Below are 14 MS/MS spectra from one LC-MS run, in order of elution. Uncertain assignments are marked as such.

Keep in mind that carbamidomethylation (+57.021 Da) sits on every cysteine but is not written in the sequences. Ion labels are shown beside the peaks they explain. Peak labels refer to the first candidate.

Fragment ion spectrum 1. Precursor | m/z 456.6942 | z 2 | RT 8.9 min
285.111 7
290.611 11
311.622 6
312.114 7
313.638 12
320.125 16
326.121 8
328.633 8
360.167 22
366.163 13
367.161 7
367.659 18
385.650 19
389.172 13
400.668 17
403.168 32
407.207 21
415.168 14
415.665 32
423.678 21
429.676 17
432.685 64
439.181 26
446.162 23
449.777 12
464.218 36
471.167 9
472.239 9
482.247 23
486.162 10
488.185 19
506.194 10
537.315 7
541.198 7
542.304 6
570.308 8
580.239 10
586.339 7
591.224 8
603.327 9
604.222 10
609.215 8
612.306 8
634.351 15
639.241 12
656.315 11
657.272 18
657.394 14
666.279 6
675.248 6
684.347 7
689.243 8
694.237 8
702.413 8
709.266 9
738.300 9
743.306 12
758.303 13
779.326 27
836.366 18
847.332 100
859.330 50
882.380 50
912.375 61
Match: no reliable match
Neutral mass: 911.374 Da

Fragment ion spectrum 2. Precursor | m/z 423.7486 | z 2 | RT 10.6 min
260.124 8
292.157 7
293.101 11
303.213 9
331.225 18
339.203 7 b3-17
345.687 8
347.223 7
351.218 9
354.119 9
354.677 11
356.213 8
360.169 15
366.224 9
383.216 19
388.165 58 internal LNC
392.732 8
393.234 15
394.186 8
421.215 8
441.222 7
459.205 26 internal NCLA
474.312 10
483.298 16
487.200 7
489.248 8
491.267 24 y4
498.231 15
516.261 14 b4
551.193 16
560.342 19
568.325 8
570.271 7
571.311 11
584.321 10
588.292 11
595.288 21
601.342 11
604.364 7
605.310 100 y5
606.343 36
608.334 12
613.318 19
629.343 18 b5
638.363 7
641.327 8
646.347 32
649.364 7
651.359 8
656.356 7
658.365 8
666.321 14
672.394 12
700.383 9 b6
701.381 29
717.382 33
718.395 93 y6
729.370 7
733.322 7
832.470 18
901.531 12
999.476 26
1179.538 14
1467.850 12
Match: KLNCLAK, 0.95
Formula: C36H67N11O10S; Neutral mass: 845.483 Da

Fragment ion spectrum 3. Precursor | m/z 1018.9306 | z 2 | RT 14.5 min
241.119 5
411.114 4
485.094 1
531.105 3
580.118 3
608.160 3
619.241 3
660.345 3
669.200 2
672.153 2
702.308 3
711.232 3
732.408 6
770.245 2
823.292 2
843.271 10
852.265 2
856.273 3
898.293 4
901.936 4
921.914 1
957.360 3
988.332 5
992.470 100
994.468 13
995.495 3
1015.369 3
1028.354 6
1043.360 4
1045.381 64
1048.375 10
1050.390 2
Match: no reliable match
Neutral mass: 2035.847 Da

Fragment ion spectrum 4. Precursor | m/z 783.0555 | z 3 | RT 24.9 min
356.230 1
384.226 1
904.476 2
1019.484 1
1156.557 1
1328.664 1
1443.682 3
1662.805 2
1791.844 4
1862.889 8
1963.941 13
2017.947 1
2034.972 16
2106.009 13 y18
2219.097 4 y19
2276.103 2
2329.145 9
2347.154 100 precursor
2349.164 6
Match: KICDILSSQINDFLHEAESK, 0.45 or AGLAATAESYKQHNQDLINSSK with an M+1 precursor, 0.20
The evidence is split between these peptides.
Neutral mass: 2346.145 Da

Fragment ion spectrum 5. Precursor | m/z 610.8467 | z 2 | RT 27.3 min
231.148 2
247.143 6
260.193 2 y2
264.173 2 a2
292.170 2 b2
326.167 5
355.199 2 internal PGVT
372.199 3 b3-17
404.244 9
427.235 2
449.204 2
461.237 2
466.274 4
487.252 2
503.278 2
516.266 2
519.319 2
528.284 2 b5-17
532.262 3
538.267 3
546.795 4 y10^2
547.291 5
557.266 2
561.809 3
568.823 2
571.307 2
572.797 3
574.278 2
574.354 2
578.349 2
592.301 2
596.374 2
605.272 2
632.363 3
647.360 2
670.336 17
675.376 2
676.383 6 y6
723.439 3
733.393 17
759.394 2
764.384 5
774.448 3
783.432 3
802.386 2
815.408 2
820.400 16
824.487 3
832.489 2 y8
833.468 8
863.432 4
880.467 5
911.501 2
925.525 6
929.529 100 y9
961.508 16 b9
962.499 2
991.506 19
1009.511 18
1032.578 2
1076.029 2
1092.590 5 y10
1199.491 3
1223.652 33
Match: KYPGVTISDIK, 0.35
Neutral mass: 1219.679 Da

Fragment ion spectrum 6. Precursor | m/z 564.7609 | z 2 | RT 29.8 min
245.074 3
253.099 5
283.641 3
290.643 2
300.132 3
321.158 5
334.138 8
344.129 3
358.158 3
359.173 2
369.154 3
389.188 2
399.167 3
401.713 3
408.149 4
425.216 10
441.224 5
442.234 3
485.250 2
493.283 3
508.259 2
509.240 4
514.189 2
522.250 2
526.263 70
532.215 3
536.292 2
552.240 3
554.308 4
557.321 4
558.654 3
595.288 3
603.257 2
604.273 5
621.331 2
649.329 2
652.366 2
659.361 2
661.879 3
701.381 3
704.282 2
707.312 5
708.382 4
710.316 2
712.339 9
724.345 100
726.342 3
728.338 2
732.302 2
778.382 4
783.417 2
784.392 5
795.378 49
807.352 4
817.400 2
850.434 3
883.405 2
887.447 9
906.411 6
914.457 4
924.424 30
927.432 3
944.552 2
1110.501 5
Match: no reliable match
Neutral mass: 1127.507 Da

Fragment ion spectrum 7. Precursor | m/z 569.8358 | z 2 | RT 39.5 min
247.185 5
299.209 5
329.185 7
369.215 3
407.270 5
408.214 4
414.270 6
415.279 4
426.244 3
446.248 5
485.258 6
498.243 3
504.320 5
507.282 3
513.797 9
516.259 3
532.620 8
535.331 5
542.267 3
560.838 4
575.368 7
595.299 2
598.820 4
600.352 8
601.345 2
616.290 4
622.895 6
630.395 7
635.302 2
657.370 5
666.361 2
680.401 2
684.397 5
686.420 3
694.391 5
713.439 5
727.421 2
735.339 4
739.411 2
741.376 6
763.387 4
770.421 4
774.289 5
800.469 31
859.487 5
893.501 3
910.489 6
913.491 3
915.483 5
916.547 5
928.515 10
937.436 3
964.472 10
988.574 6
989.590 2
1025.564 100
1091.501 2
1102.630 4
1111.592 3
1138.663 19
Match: unknown
Neutral mass: 1137.657 Da

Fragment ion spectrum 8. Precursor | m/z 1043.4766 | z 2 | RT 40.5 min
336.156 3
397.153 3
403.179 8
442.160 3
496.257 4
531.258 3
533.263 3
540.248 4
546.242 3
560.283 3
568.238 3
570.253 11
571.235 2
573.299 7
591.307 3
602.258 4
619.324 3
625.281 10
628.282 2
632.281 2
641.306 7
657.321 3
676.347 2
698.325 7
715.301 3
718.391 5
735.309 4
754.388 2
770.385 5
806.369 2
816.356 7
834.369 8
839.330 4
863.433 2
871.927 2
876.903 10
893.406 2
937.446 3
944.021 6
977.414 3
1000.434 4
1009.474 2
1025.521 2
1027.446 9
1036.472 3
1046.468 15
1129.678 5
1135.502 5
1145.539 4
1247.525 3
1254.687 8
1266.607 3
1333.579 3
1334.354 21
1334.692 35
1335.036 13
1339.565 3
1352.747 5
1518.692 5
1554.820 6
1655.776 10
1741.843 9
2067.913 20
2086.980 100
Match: no confident match
Neutral mass: 2084.939 Da

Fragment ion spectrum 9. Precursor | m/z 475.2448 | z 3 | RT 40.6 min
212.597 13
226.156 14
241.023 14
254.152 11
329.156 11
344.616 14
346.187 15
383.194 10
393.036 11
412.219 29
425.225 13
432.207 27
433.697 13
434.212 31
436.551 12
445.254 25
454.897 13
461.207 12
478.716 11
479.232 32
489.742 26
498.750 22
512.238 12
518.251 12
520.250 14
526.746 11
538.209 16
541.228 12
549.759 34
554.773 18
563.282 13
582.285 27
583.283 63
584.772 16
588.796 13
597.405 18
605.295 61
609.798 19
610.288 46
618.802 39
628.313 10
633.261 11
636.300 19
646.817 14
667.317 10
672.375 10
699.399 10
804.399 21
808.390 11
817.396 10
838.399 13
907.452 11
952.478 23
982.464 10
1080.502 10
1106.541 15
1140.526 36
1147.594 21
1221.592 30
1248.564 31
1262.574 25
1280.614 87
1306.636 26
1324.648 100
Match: no reliable match
Neutral mass: 1422.713 Da

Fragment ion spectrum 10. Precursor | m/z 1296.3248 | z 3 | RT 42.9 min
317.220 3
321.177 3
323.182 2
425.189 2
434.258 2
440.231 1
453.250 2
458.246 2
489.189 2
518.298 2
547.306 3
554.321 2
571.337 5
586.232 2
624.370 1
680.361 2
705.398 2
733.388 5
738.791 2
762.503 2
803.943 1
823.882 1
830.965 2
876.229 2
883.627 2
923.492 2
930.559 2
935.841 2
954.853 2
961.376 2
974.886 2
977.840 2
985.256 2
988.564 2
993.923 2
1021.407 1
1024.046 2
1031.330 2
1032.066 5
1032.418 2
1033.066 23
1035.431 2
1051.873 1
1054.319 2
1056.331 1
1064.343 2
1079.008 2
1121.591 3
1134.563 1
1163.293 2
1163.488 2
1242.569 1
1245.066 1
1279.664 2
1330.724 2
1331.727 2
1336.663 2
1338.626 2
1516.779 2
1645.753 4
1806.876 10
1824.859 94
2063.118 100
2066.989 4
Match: no confident match
Neutral mass: 3885.953 Da

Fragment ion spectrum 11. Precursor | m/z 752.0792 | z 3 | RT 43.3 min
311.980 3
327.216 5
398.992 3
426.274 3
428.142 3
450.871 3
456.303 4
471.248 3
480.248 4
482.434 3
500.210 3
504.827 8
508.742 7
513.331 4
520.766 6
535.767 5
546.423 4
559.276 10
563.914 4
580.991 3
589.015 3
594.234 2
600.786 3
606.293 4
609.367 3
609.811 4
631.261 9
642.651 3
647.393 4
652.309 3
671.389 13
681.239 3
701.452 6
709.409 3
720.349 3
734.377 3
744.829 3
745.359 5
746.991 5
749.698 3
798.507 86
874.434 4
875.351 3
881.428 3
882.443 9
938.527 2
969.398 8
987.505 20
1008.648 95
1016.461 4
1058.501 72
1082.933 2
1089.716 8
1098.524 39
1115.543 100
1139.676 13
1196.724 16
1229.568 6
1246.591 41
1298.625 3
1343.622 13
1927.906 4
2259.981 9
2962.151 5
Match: no reliable match
Neutral mass: 2253.216 Da

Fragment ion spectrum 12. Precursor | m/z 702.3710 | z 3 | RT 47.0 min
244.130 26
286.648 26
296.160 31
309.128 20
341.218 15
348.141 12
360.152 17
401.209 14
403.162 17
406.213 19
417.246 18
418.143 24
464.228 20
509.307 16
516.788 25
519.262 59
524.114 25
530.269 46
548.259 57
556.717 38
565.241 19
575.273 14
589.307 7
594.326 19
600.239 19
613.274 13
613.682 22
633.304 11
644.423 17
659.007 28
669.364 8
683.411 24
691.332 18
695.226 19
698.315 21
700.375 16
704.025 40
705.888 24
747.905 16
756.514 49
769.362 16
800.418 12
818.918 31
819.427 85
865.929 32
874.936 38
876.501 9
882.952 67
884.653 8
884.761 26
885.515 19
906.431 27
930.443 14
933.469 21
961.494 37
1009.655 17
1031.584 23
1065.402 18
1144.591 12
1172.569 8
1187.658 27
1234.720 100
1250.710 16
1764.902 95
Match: unidentified
Neutral mass: 2104.091 Da

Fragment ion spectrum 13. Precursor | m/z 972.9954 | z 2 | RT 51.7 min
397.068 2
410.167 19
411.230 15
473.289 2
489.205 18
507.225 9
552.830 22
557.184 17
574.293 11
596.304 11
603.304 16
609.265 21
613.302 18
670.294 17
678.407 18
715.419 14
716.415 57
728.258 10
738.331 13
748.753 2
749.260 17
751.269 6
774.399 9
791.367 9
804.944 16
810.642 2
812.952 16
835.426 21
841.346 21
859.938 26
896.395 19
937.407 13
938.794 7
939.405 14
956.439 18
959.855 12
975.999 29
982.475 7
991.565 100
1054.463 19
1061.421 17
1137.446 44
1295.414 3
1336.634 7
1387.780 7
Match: unidentified
Neutral mass: 1943.976 Da

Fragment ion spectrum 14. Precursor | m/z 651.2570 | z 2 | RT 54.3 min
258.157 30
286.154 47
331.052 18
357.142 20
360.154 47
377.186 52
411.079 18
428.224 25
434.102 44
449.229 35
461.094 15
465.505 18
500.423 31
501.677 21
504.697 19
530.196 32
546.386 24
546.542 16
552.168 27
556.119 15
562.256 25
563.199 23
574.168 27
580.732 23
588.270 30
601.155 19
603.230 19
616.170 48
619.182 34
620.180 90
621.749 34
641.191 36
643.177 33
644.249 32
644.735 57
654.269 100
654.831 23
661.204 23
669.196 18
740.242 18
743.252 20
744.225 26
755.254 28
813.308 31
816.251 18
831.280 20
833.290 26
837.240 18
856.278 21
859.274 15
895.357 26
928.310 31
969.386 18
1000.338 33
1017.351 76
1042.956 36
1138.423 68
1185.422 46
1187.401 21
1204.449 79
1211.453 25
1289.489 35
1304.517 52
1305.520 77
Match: none found
Neutral mass: 1300.499 Da

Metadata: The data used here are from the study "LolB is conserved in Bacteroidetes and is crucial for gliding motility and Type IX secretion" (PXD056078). In terms of species, the sample is from Flavobacterium johnsoniae. Enzymatic digestion was performed using trypsin. MS used: timsTOF Pro.